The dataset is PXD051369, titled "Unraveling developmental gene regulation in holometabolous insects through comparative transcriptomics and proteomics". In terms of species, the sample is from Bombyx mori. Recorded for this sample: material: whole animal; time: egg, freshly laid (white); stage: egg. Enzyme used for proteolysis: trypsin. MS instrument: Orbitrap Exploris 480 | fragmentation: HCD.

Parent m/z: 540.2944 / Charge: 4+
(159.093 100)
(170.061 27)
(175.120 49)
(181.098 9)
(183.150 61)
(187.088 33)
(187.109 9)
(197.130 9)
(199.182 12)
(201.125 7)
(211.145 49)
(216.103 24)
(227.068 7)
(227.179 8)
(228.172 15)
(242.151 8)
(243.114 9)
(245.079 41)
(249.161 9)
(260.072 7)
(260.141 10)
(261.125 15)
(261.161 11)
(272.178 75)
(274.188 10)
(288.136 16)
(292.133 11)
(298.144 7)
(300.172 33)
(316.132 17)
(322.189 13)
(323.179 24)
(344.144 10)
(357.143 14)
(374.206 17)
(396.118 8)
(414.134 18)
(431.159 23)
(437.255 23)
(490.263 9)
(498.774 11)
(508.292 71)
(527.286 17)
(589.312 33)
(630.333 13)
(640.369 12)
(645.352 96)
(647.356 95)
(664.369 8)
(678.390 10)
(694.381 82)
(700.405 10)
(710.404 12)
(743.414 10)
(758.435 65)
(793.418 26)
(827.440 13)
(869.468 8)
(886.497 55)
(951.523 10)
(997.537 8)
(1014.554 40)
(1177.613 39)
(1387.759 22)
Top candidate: LWEDVKPLYQQLHAYVR (prob. 99%)
Modified residues: none; Elemental formula: C102H152N26O26; Bonds covered: 11 of 16; Neutral mass: 2157.148 Da; Residues the ladder does not order: L1-W2, E3-K6, P7-L8
Fragment assignments: 159.093 is immonium W; 645.352 is y5+; 694.381 is y11++; 272.178 is a2+; 508.292 is y4+; 758.435 is y6+; 183.150 is int. PL-CO; 886.497 is y7+; 175.120 is y1+; 211.145 is int. PL; 245.079 is int. ED; 1014.554 is y8+; 1177.613 is y9+; 589.312 is y9++; 300.172 is b2+; 323.179 is y5++; 437.255 is y3+; 431.159 is int. WED; 1387.759 is y11+; 316.132 is int. WE; 288.136 is int. WE-CO; 228.172 is int. VK; 630.333 is int. PLYQQ; 322.189 is int. LHA; 292.133 is int. YQ; 274.188 is y2+; 743.414 is int. PLYQQL; 869.468 is y7-NH3+; 997.537 is y8-NH3+; 242.151 is int. QL; 227.068 is int. ED-H2O